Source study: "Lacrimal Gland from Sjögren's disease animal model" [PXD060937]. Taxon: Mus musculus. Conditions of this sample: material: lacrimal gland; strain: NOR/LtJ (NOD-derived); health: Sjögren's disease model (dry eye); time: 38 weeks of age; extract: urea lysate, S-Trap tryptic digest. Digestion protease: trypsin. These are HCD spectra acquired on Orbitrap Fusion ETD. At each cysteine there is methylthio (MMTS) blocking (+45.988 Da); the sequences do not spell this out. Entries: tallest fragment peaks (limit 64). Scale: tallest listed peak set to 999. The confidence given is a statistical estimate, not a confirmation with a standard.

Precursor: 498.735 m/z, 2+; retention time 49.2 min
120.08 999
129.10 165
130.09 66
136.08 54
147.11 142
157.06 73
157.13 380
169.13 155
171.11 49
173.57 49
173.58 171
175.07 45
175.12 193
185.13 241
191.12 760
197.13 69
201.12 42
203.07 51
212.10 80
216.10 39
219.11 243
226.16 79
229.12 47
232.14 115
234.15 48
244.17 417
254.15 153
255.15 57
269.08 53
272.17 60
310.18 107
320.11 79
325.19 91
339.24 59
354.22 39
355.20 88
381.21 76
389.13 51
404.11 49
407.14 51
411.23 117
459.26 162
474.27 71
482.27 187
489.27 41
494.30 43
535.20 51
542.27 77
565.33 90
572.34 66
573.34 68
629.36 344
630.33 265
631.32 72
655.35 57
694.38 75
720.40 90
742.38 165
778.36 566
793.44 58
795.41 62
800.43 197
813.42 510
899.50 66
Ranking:
  AFCGLSQPK: 0.99
Molecular formula: C43H69N11O12S2
Monoisotopic mass: 995.4569 Da
Bond coverage: 6 of 8
Protein match: Lactoperoxidase (Lpo, Q5SW46)
Residues: 569-577
Protein's organism: Mus musculus
Measured neutral mass: 995.455 Da
Order not shown by the fragments: A1-F2, S6-Q7
Peak annotations: 120.08 F immonium, 191.12 a2, 778.36 y7, 244.17 y2, 629.36 y6, 219.11 b2, 129.10 y1-H2O, 459.26 y4, 147.11 y1, 355.20 y3-NH3, 320.11 int(CGL), 226.16 y2-H2O, 130.09 y1-NH3, 572.34 y5, 407.14 int(CGLS), 171.11 int(GL), 201.12 int(LS), 216.10 int(SQ), 354.22 y3-H2O